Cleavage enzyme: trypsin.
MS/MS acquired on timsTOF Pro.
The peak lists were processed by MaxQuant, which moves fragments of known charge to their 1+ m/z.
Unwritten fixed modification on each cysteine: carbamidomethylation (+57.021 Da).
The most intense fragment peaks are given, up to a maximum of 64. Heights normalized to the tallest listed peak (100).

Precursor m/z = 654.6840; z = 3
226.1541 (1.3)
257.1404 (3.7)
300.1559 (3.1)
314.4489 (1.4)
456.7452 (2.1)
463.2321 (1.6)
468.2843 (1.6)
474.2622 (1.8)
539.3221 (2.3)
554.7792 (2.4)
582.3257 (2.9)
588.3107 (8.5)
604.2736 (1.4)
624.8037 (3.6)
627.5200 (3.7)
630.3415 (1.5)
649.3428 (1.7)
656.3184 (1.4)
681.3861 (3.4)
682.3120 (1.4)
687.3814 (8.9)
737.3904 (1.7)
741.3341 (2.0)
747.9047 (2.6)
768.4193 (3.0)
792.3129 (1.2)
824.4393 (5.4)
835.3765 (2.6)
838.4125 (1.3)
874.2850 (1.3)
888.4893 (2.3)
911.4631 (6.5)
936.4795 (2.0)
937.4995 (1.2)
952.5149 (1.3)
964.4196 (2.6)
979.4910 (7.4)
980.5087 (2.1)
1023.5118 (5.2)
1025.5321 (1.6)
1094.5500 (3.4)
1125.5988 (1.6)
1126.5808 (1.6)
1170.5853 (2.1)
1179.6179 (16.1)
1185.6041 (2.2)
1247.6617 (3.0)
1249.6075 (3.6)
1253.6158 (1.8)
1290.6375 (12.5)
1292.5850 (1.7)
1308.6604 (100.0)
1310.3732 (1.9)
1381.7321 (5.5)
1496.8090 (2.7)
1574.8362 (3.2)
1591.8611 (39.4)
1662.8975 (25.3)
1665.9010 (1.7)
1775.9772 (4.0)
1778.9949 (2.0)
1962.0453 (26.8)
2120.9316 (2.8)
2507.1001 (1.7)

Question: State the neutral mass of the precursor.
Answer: Computed: 1961.030 Da. Method: (m/z − 1.00728) × 3.

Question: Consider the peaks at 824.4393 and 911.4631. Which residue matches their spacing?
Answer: The step is 87.0238; serine (S) has residue mass 87.0320 and matches it.

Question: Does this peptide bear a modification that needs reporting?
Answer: The answer is no.

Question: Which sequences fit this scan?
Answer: GEIAPLKENVSHVNDLAR
Match confidence: almost certain
Also possible: n/a

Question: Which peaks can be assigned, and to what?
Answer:
b3: 300.1559
internal-PLKE: 468.2843
y4: 474.2622
internal-PLKEN: 582.3257
y5: 588.3107
y6: 687.3814
y13^2: 747.9047
y7: 824.4393
y16^2: 888.4893
y8: 911.4631
b9: 952.5149
y11: 1253.6158
y12: 1381.7321
y14-NH3: 1574.8362
y14: 1591.8611
y15: 1662.8975
y16: 1775.9772
parent: 1962.0453